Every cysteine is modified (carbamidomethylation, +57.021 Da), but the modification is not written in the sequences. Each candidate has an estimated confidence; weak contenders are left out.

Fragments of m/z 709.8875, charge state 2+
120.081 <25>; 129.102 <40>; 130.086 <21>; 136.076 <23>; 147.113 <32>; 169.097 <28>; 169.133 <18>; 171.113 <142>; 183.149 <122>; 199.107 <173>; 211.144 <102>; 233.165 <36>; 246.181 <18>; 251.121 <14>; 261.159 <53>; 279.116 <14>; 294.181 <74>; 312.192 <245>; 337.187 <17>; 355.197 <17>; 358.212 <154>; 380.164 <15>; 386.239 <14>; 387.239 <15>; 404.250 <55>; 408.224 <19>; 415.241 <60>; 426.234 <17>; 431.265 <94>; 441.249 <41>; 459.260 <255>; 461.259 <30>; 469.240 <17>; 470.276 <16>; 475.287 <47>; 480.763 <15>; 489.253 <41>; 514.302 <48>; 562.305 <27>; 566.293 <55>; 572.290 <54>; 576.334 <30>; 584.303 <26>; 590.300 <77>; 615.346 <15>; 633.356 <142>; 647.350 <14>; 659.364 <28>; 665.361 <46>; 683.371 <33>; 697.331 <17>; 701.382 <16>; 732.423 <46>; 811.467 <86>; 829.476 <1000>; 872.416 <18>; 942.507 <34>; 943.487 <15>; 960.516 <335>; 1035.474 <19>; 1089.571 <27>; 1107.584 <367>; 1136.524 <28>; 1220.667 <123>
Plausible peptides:
1. TPIFMPVGTAGTVK 0.99
Formula: C65H107N15O18S | Calculated monoisotopic mass: 1417.7639 Da | Share of listed intensity explained: 89% | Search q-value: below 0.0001 | Protein match: Queuine tRNA-ribosyltransferase (tgt, A0AAJ3RQA0) | Protein positions: 28-41 | Protein's organism: Prevotella intermedia | Observed mass: 1417.760 Da | Stretches of unproven order: G11-T12
Annotation: F immonium (120.081), y1-H2O (129.102), y1-NH3 (130.086), y1 (147.113), a2 (171.113), int(PI-CO) (183.149), b2 (199.107), int(PI) (211.144), int(IF-CO) (233.165), y2 (246.181), int(FM-CO) (251.121), int(IF) (261.159), int(FM) (279.116), b3-H2O (294.181), b3 (312.192), int(PVGT) (355.197), int(PIF) (358.212), y4-H2O (386.239), y4 (404.250), y9++ (415.241), int(PVGTA) (426.234), a4 (431.265), b4-H2O (441.249), b4 (459.260), y5 (475.287), y10++ (480.763), int(PIFM) (489.253), a5 (562.305), b5-H2O (572.290), y6 (576.334), b5 (590.300), y7-H2O (615.346), y7 (633.356), y13++ (659.364), y8 (732.423), y9-H2O (811.467), y9 (829.476), y10-H2O (942.507), y10-NH3 (943.487), y10 (960.516), y11-H2O (1089.571), y11 (1107.584), y12 (1220.667)

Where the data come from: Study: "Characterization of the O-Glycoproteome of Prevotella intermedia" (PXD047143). Sample source (organism): Prevotella intermedia ATCC 25611 = DSM 20706. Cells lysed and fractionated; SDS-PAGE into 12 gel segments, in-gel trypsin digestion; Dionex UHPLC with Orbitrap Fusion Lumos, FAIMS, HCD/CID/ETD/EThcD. Sample conditions: strain: ATCC 25611. The sample was digested using trypsin. Mass spectrometer used: Orbitrap Fusion Lumos.